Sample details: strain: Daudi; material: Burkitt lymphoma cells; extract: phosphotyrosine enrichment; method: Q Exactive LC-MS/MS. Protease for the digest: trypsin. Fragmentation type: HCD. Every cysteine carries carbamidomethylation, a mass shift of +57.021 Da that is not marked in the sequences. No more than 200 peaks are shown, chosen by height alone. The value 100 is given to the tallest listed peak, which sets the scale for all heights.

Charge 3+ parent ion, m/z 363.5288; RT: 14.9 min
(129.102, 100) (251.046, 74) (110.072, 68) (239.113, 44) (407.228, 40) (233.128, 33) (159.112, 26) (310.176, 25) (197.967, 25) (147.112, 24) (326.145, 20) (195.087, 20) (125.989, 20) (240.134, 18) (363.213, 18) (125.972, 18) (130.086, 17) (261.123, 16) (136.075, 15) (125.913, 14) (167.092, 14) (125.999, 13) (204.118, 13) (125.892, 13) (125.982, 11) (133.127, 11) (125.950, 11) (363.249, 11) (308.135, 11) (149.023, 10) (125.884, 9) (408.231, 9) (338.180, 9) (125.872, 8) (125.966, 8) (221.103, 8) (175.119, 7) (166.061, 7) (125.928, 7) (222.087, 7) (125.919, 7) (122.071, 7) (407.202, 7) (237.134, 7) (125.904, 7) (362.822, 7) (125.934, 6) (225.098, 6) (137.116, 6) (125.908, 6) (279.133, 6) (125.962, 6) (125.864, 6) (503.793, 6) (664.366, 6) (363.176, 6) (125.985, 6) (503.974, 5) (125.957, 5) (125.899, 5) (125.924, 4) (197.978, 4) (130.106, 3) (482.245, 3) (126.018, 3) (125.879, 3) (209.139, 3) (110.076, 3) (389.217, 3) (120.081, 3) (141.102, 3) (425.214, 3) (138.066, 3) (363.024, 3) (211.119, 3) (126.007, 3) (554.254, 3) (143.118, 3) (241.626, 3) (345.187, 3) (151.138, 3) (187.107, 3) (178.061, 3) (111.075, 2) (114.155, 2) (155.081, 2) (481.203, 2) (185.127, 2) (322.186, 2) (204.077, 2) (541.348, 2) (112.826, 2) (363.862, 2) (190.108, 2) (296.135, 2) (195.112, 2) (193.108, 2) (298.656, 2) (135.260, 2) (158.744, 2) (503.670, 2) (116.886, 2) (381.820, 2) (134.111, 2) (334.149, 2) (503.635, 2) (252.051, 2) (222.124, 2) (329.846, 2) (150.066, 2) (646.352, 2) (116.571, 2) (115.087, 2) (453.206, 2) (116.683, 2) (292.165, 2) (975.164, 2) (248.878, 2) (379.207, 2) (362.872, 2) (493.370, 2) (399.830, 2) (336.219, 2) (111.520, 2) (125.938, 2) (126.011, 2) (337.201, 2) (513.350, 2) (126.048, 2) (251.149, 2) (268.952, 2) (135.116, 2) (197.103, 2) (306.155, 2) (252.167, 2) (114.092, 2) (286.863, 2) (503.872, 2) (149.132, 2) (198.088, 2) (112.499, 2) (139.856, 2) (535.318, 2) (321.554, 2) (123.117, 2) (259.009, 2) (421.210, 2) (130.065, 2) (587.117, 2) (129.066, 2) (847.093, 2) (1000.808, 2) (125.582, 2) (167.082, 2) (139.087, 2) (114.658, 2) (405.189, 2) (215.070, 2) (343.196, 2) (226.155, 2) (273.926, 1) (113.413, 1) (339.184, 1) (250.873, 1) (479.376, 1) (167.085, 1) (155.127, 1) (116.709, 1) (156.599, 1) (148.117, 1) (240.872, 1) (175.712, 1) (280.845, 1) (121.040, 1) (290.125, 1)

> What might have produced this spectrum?
THSVEKPYK (high, 90%)

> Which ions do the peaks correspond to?
110.072,Imm-H
111.075,Imm-H isotope
129.102,y1-H2O
130.086,y1-NH3
130.106,y1-H2O isotope
136.075,Imm-Y
147.112,y1
148.117,y1 isotope
204.118,y3++
211.119,a2
221.103,b2-H2O
239.113,b2
292.165,y2-H2O
308.135,b3-H2O
310.176,y2
326.145,b3
329.846,y8+++
389.217,y3-H2O
407.202,b4-H2O
407.228,y3
408.231,y3 isotope
425.214,b4
453.206,int. HSVE
535.318,y4
554.254,b5
646.352,y5-H2O
664.366,y5